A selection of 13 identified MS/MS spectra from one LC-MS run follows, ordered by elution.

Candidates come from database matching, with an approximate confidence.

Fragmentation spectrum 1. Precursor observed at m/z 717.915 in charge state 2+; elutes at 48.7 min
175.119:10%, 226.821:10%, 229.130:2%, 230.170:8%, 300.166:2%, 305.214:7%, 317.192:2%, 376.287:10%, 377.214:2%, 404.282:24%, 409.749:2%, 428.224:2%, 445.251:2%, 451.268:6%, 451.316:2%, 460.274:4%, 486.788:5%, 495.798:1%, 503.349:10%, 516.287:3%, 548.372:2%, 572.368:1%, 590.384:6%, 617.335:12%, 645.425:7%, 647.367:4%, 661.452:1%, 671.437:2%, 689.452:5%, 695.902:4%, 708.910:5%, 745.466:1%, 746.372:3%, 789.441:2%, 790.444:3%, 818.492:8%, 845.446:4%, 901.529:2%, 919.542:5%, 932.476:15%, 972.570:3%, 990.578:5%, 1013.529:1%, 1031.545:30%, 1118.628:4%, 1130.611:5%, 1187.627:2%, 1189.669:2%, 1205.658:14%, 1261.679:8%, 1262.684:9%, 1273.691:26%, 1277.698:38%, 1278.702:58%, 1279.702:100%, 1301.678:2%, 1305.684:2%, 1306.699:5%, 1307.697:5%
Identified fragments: y1 at 175.12 | y3 at 317.19 | y4 at 445.25 | y5 at 516.29 | y6 at 617.34 | y7 at 746.37 | y8 at 845.45 | y9 at 932.48 | y10 at 1031.55 | b1 at 404.28 | b2 at 503.35 | b3 at 590.38 | b4 at 689.45 | b5 at 818.49 | b6 at 919.54 | b7 at 990.58 | b8 at 1118.63 | b9 at 1189.67 | y2-NH3 at 229.13 | y3-NH3 at 300.17 | y4-NH3 at 428.22 | y10-H2O at 1013.53 | b3-H2O at 572.37 | b4-H2O at 671.44 | b6-H2O at 901.53 | b7-H2O at 972.57 | a1 at 376.29 | a4 at 661.45 | precursor-H2O++ at 708.91 | tag ion at 305.21
Plausible peptides:
1. (+304.21)-VVSVETAQAAR: secure
Mods: a TMTpro tag on the N-terminus; Theoretical neutral mass: 1433.8163 Da; Explained intensity: 36%; Precursor neutral mass: 1433.815 Da

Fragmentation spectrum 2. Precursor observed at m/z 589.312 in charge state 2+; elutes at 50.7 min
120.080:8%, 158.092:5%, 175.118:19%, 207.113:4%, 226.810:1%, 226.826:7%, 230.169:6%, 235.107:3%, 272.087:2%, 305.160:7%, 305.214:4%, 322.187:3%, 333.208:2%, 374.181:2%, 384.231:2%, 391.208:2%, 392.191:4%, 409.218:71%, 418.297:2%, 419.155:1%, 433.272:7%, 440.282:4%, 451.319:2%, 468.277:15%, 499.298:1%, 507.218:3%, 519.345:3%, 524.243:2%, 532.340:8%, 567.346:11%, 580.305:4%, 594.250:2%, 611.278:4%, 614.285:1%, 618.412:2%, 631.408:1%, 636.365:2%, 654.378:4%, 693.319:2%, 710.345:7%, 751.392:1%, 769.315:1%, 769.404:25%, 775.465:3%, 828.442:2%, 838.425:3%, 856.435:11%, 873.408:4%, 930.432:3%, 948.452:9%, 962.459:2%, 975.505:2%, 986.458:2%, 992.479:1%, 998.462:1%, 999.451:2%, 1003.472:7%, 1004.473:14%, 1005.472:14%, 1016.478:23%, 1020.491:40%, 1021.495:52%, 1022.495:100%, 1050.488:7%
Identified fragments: y1 at 175.12 | y2 at 322.19 | y3 at 409.22 | y4 at 524.24 | y5 at 611.28 | y6 at 710.35 | b1 at 468.28 | b2 at 567.35 | b3 at 654.38 | b4 at 769.40 | b5 at 856.44 | y1-NH3 at 158.09 | y2-NH3 at 305.16 | y3-H2O at 391.21 | y3-NH3 at 392.19 | y4-NH3 at 507.22 | y5-NH3 at 594.25 | y6-NH3 at 693.32 | b3-H2O at 636.37 | b4-H2O at 751.39 | b5-H2O at 838.43 | a1 at 440.28 | a5 at 828.44 | precursor-H2O++ at 580.31 | immonium F at 120.08 | tag ion at 305.21
Plausible peptides:
1. (+304.21)-YVSDSFR: secure
Mods: a TMTpro tag on the N-terminus; Theoretical neutral mass: 1176.6100 Da; Explained intensity: 40%; Precursor neutral mass: 1176.609 Da

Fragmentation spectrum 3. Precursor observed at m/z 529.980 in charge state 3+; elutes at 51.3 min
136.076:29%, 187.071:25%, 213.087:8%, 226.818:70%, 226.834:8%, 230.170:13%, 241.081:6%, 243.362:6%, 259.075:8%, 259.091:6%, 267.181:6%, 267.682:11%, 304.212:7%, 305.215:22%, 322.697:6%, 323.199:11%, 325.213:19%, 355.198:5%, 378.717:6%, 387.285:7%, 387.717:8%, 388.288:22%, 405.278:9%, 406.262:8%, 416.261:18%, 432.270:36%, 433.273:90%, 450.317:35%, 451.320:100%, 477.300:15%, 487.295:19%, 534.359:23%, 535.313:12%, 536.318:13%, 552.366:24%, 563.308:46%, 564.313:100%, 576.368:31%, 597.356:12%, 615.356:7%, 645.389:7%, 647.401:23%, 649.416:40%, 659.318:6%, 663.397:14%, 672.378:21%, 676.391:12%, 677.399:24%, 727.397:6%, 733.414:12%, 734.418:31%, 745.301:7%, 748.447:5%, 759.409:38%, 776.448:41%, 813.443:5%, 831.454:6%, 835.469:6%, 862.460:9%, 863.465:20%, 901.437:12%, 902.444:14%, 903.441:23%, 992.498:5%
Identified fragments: y1 at 451.32 | y2 at 552.37 | y3 at 649.42 | y3++ at 325.21 | b1 at 406.26 | b2 at 477.30 | b3 at 576.37 | b4 at 647.40 | b5 at 776.45 | y2-H2O at 534.36 | y2-H2O++ at 267.68 | a5 at 748.45 | immonium Y at 136.08 | tag ion at 305.22
Plausible peptides:
1. (+304.21)-TAVAEYPTK(+304.21): secure
Mods: a TMTpro tag on the N-terminus and a TMTpro tag on K9; Theoretical neutral mass: 1586.9165 Da; Explained intensity: 30%; Precursor neutral mass: 1586.918 Da
Another precursor seems to contribute: (+304.21)-QMLGEEM(+15.99)K(+304.21), charge 3, m/z 530.62; its peaks: b2 at 564.31 | b3 at 677.40 | y3 at 727.40 | b4 at 734.42 | b5 at 863.47 | b6 at 992.50

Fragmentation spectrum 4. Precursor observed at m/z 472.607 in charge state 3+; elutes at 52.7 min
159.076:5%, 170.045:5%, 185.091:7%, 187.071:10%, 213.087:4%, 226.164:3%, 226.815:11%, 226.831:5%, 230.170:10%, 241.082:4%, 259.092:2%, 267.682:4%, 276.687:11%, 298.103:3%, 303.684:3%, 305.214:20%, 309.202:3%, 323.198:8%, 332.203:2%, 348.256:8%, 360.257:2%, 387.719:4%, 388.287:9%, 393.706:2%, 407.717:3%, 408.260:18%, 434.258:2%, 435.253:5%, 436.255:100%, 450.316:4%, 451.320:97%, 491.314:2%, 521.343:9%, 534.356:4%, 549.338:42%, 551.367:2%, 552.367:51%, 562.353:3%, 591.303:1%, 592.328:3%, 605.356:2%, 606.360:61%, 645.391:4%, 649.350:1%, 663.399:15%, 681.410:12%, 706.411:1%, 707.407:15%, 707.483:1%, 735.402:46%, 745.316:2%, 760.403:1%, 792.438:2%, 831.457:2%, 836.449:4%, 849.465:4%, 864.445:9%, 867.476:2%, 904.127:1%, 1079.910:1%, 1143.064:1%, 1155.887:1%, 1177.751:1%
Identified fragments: y1 at 451.32 | y1++ at 226.16 | y2 at 552.37 | y2++ at 276.69 | y3 at 681.41 | y5 at 867.48 | b1 at 436.26 | b2 at 549.34 | b3 at 606.36 | b4 at 735.40 | b5 at 864.45 | y2-H2O at 534.36 | y2-H2O++ at 267.68 | y3-H2O at 663.40 | y3-H2O++ at 332.20 | y4-H2O at 792.44 | y5-H2O at 849.47 | a1 at 408.26 | a2 at 521.34 | a4 at 707.41 | a5 at 836.45 | int. GE-CO at 159.08 | int. GE at 187.07 | int. EE-H2O at 241.08 | int. EE at 259.09 | tag ion at 305.21
Plausible peptides:
1. (+304.21)-MIGEETK(+304.21): secure
Mods: a TMTpro tag on the N-terminus and a TMTpro tag on K7; Theoretical neutral mass: 1414.7987 Da; Explained intensity: 81%; Precursor neutral mass: 1414.799 Da

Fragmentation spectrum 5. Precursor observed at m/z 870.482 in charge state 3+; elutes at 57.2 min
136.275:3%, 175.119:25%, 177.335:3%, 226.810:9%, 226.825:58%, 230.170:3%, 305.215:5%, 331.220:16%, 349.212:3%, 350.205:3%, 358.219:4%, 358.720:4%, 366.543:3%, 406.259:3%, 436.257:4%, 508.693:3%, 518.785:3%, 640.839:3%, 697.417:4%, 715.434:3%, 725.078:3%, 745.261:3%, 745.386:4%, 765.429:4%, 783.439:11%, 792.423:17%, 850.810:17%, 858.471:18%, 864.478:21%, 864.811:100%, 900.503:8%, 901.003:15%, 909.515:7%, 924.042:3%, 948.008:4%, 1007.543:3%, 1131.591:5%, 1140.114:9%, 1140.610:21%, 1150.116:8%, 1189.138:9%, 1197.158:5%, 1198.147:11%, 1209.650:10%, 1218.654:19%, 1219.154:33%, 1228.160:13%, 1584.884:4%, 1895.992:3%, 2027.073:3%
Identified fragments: y1 at 175.12 | y2 at 331.22 | y5 at 715.43 | y5++ at 358.22 | y12++ at 909.52 | b1 at 436.26 | b4 at 792.42 | b11++ at 948.01 | b14++ at 1140.11 | y5-H2O at 697.42 | y5-H2O++ at 349.21 | y10-H2O++ at 640.84 | y12-H2O++ at 900.50 | y12-NH3++ at 901.00 | b14-NH3++ at 1131.59 | b15-NH3++ at 1209.65 | precursor-H2O+++ at 864.48 | precursor-NH3+++ at 864.81 | tag ion at 305.22 | b14++ isotope at 1140.61
Plausible peptides:
1. (+304.21)-MQIDSK(+304.21)PEELDRLDRR: probable
Mods: a TMTpro tag on the N-terminus and a TMTpro tag on K6; Theoretical neutral mass: 2608.4252 Da; Explained intensity: 52%; Precursor neutral mass: 2608.424 Da

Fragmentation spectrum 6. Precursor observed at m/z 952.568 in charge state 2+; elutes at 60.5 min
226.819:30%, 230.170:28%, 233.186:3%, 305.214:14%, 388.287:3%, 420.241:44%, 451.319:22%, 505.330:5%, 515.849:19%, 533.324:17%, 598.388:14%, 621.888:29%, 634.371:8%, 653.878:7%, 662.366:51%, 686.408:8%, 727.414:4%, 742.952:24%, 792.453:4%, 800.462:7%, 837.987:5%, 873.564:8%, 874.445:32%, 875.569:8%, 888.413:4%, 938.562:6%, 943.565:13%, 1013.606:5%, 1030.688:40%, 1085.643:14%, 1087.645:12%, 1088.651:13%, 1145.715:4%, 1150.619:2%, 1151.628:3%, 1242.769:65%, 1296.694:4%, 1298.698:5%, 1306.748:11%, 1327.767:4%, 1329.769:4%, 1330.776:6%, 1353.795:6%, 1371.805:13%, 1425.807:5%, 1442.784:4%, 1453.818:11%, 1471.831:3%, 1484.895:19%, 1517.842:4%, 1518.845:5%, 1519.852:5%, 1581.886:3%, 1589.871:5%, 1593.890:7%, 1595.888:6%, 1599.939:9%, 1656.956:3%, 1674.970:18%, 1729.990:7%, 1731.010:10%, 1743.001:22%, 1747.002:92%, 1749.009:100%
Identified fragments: y1 at 451.32 | y2 at 598.39 | y3 at 1030.69 | y4 at 1145.72 | y5 at 1242.77 | y5++ at 621.89 | y6 at 1371.81 | y6++ at 686.41 | y7 at 1484.90 | y7++ at 742.95 | b1 at 420.24 | b2 at 533.32 | b3 at 662.37 | b5 at 874.45 | b6 at 1306.75 | b6++ at 653.88 | b7 at 1453.82 | b7++ at 727.41 | y6-H2O at 1353.80 | a2 at 505.33 | a3 at 634.37 | precursor-H2O++ at 943.57 | int. PDK(+304.21)F at 792.45 | tag ion at 305.21
Plausible peptides:
1. (+304.21)-DIEPDK(+304.21)FK(+304.21): secure
Mods: a TMTpro tag on the N-terminus, a TMTpro tag on K6 and a TMTpro tag on K8; Theoretical neutral mass: 1903.1236 Da; Explained intensity: 48%; Precursor neutral mass: 1903.121 Da

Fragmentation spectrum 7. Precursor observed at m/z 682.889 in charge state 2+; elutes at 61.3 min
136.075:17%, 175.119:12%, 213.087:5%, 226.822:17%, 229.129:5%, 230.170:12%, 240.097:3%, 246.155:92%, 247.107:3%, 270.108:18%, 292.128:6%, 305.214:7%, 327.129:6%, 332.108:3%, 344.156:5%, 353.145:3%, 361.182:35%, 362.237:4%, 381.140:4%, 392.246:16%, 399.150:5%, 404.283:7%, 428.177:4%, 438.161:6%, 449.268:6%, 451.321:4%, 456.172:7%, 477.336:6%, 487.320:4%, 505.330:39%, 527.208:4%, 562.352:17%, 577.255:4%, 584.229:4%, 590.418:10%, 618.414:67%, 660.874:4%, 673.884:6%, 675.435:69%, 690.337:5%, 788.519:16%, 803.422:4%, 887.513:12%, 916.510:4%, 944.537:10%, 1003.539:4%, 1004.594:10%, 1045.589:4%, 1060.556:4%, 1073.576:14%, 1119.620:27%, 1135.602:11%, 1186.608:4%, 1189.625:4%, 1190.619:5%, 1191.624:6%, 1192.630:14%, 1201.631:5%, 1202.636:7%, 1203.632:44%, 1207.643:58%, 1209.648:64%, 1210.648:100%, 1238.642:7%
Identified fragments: y1 at 175.12 | y2 at 246.16 | y3 at 361.18 | y5 at 577.26 | y6 at 690.34 | y7 at 803.42 | y8 at 916.51 | y9 at 1003.54 | b1 at 362.24 | b2 at 449.27 | b3 at 562.35 | b4 at 675.44 | b5 at 788.52 | b7 at 1004.59 | b8 at 1119.62 | y2-NH3 at 229.13 | y3-NH3 at 344.16 | precursor-H2O++ at 673.88 | int. TDD at 332.11 | tag ion at 305.21
Plausible peptides:
1. (+304.21)-GSLLLTDDAR: secure
Mods: a TMTpro tag on the N-terminus; Theoretical neutral mass: 1363.7632 Da; Explained intensity: 34%; Precursor neutral mass: 1363.763 Da

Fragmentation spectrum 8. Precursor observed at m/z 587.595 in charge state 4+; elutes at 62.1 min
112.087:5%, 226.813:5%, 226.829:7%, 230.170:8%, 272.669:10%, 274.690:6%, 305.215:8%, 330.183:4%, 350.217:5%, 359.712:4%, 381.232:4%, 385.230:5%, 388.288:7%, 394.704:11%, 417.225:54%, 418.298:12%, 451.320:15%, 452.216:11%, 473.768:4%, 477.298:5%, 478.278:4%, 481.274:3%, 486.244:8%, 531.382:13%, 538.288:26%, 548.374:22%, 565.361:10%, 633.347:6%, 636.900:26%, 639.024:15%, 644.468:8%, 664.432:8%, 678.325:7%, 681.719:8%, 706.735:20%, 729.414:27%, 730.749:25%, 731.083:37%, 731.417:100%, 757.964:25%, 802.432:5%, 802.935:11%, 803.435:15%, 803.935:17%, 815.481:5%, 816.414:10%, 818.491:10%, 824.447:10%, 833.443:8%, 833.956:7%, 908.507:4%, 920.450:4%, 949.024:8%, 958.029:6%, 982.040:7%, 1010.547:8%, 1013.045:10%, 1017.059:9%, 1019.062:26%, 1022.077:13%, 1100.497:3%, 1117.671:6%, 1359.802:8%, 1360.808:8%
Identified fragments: y1 at 451.32 | y2 at 565.36 | y3 at 664.43 | y8++ at 636.90 | y10++ at 757.96 | y11++ at 815.48 | y13++ at 908.51 | b4++ at 359.71 | b5 at 833.44 | b5++ at 417.23 | b6++ at 473.77 | b7++ at 538.29 | b10+++ at 481.27 | b14++ at 949.02 | b5-NH3 at 816.41 | b12-NH3++ at 833.96 | immonium R-NH3 at 112.09 | tag ion at 305.22
Plausible peptides:
1. (+304.21)-ARGEDIEPLRLEVNK(+304.21): secure
Mods: a TMTpro tag on the N-terminus and a TMTpro tag on K15; Theoretical neutral mass: 2346.3516 Da; Explained intensity: 28%; Precursor neutral mass: 2346.351 Da

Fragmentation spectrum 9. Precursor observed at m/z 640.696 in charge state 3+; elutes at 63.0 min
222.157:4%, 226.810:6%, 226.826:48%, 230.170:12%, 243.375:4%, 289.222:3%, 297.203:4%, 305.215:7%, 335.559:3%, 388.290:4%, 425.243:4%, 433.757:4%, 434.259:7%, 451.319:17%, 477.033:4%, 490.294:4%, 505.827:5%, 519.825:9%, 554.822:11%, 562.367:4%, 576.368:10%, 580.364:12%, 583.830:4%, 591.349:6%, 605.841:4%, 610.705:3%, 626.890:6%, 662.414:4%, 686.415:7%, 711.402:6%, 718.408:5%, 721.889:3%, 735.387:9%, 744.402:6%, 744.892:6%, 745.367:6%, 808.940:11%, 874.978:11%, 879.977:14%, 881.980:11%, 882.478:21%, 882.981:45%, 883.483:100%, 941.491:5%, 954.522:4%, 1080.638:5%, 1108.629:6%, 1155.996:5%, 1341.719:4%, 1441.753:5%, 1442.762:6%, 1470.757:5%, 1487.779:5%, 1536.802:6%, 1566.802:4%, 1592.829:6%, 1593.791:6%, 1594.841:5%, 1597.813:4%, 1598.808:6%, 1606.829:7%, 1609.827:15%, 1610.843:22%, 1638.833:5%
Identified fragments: y1 at 451.32 | y2 at 580.36 | y3 at 711.40 | y5 at 941.49 | b1 at 434.26 | b4++ at 433.76 | b5++ at 490.29 | b6 at 1108.63 | b6++ at 554.82 | b9++ at 735.39 | b3-NH3 at 686.42 | b4-NH3++ at 425.24 | a2 at 562.37 | a6 at 1080.64 | tag ion at 305.22
Plausible peptides:
1. (+304.21)-ERLYIETMEK(+304.21): secure
Mods: a TMTpro tag on the N-terminus and a TMTpro tag on K10; Theoretical neutral mass: 1919.0683 Da; Explained intensity: 18%; Precursor neutral mass: 1919.066 Da

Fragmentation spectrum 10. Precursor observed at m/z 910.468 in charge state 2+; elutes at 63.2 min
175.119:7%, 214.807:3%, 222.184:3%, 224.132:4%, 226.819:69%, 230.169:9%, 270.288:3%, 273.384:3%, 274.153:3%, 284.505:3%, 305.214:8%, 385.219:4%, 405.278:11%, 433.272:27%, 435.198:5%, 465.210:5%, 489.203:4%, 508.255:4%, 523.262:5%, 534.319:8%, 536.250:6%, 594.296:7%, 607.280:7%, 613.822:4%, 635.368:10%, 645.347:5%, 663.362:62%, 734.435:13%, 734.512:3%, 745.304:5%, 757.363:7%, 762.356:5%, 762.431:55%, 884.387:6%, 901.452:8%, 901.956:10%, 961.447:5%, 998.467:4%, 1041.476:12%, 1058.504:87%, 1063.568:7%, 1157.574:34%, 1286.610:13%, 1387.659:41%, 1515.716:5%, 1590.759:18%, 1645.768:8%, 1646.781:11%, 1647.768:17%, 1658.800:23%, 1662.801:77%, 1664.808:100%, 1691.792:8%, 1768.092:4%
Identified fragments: y1 at 175.12 | y4 at 523.26 | y5 at 594.30 | y6 at 757.36 | y8 at 961.45 | y9 at 1058.50 | y10 at 1157.57 | y11 at 1286.61 | y12 at 1387.66 | b1 at 433.27 | b2 at 534.32 | b3 at 663.36 | b4 at 762.43 | b7 at 1063.57 | y3-NH3 at 435.20 | y9-NH3 at 1041.48 | b3-H2O at 645.35 | a1 at 405.28 | a3 at 635.37 | a4 at 734.44 | precursor-H2O++ at 901.45 | precursor-NH3++ at 901.96 | int. PGFY at 465.21 | int. PGFYA at 536.25 | tag ion at 305.21
Plausible peptides:
1. (+304.21)-QTEVPGFYAANYR: secure
Mods: a TMTpro tag on the N-terminus; Theoretical neutral mass: 1818.9225 Da; Explained intensity: 52%; Precursor neutral mass: 1818.921 Da

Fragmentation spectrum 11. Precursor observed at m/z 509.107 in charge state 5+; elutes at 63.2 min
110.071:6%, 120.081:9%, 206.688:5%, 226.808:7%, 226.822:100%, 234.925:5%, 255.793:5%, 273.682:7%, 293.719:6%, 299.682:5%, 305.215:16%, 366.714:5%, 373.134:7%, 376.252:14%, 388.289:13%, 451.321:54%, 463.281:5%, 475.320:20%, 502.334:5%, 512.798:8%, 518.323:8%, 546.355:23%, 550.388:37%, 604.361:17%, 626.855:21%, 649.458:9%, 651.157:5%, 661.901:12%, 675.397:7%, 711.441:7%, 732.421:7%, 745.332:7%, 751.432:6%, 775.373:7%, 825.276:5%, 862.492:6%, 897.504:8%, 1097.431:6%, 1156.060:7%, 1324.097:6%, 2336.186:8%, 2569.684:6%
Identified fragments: y1 at 451.32 | y2 at 550.39 | y3 at 649.46 | b1 at 376.25 | b2 at 475.32 | b3 at 546.36 | b4 at 675.40 | b5 at 732.42 | b8++ at 661.90 | b9++ at 711.44 | b13++ at 897.50 | int. DGAE at 373.13 | tag ion at 305.22
Plausible peptides:
1. (+304.21)-AVAEGASK(+304.21)VDGAEVVVK(+304.21): secure
Mods: a TMTpro tag on the N-terminus, a TMTpro tag on K8 and a TMTpro tag on K17; Theoretical neutral mass: 2540.4995 Da; Explained intensity: 42%; Precursor neutral mass: 2540.499 Da

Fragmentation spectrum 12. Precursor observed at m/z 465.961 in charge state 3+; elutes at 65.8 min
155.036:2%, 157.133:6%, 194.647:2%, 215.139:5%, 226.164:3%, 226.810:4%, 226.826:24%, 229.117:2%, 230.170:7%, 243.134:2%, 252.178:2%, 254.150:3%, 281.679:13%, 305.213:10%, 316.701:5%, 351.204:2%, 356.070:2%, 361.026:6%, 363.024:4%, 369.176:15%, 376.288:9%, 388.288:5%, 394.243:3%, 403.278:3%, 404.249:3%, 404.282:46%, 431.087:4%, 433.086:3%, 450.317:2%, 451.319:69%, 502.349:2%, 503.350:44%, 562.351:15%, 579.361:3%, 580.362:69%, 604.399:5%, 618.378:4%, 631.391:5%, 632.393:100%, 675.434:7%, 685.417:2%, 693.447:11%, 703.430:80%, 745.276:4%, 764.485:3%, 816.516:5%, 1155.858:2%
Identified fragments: y1 at 451.32 | y1++ at 226.16 | y2 at 580.36 | y3 at 693.45 | y4 at 764.49 | b1 at 404.28 | b2 at 503.35 | b3 at 632.39 | b4 at 703.43 | b5 at 816.52 | y2-H2O at 562.35 | y2-H2O++ at 281.68 | y3-H2O at 675.43 | b4-H2O at 685.42 | a1 at 376.29 | a3 at 604.40 | int. LE-CO at 215.14 | int. VE at 229.12 | int. LE at 243.13 | tag ion at 305.21
Plausible peptides:
1. (+304.21)-VVEALEK(+304.21): secure
Mods: a TMTpro tag on the N-terminus and a TMTpro tag on K7; Theoretical neutral mass: 1394.8630 Da; Explained intensity: 80%; Precursor neutral mass: 1394.861 Da

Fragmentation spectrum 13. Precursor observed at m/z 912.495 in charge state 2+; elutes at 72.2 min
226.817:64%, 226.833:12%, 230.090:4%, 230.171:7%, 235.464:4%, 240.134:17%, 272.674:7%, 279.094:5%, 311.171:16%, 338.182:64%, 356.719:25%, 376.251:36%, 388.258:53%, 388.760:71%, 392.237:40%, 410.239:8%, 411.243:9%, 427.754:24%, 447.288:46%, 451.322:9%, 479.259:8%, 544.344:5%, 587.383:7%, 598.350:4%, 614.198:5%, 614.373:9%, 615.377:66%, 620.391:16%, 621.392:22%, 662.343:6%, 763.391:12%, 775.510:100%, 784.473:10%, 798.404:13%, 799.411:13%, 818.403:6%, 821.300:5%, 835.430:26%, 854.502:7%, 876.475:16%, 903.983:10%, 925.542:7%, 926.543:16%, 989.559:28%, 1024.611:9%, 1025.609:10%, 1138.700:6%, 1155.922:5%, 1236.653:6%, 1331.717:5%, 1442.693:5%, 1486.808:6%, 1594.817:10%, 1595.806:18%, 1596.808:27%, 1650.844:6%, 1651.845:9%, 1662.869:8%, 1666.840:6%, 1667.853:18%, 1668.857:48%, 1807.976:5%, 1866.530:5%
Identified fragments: y2 at 338.18 | y7 at 835.43 | b3 at 662.34 | b4 at 763.39 | b5 at 876.48 | b6 at 989.56 | b11 at 1486.81 | y7-NH3 at 818.40 | precursor-NH3++ at 903.98
Plausible peptides:
1. (+304.21)-NENTLLPATLDYR: probable
Mods: a TMTpro tag on the N-terminus; Theoretical neutral mass: 1822.9750 Da; Explained intensity: 15%; Precursor neutral mass: 1822.975 Da
Another precursor seems to contribute: (+304.21)-AAPAPAAAVIPFDTDEDPRAK(+304.21), charge 3, m/z 911.17; its peaks: b2 at 447.29 | y1 at 451.32 | b3 at 544.34 | b4 at 615.38 | y4 at 775.51 | b7 at 854.50 | b8 at 925.54 | b9 at 1024.61

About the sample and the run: enzyme=trypsin. Note that the instrument was Orbitrap Fusion Lumos.